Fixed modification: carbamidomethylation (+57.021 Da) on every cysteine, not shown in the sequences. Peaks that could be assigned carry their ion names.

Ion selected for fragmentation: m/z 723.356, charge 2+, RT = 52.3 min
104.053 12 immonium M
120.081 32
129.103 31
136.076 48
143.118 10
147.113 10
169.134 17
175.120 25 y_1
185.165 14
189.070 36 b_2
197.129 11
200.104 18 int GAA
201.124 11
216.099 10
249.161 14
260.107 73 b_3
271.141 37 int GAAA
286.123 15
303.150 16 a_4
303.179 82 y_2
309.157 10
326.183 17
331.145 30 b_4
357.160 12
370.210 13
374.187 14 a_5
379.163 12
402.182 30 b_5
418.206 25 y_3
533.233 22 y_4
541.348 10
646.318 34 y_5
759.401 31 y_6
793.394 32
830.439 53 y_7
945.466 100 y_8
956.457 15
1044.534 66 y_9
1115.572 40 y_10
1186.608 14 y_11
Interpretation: MGAAAVDALLDDQR (99%)
Mods: none
Formula: C59H100N18O22S
Theoretical neutral mass: 1444.6980 Da
Explained intensity: 69%
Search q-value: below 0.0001
Measured neutral mass: 1444.697 Da
Order taken from the database: M1-G2

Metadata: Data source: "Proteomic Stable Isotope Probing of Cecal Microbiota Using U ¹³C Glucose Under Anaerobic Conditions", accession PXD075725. Protease used: trypsin. Measured on Orbitrap Fusion Lumos (HCD).